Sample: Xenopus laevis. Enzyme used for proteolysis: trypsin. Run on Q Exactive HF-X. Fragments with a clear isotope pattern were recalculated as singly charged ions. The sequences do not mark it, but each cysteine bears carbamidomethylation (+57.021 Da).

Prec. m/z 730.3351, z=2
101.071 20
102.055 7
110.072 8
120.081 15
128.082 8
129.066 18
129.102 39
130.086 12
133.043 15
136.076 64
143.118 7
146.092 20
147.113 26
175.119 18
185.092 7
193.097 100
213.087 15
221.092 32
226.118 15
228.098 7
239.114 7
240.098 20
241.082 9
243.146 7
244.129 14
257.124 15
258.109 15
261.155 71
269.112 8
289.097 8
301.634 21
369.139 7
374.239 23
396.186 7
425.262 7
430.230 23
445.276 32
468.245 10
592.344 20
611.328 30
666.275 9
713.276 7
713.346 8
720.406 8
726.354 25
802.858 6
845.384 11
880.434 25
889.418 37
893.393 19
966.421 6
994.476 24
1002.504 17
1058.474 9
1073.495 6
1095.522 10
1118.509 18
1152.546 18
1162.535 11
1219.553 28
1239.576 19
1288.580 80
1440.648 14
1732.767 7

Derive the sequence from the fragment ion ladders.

The precursor ion (m/z 730.3351, charge 2+) has a neutral mass of 1458.656 Da.

Beginning at water plus a proton (19.018), read the y ions from the C-terminus:
y1 147.113: +128.095 = K
y2 261.155: +114.042 = N
y3 374.239: +113.084 = L/I
y4 445.276: +71.037 = A
y5 592.344: +147.068 = F
y6 720.406: +128.062 = Q
y7 880.434: +160.028 = C(+57.02)
y8 994.476: +114.042 = N
y9 1095.522: +101.046 = T
y10 1152.546: +57.024 = G
y11 1239.576: +87.030 = S
From the end of the y ladder to the whole peptide (MH+): 220.09 = a gap that fits G + Y (order open)

Reading, N- to C-terminus: [220.09]SGTNCQFALNK (unresolved stretches are given as masses). L is written for L/I.

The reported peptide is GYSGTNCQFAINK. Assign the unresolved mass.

220.09: GY, 220.085 by calculation
Calculated mass 1458.656 Da; observed 1458.656 Da.

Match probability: 0.99
Peak identities: 101.071 is imm Q; 120.081 is imm F; 129.102 is y1-H2O; 130.086 is y1-NH3; 133.043 is imm C(cam); 136.076 is imm Y; 147.113 is y1; 193.097 is a2; 221.092 is b2; 243.146 is y2-H2O; 244.129 is y2-NH3; 261.155 is y2; 289.097 is CQ internal; 374.239 is y3; 445.276 is y4; 592.344 is y5; 720.406 is y6; 880.434 is y7; 994.476 is y8; 1095.522 is y9; 1152.546 is y10; 1239.576 is y11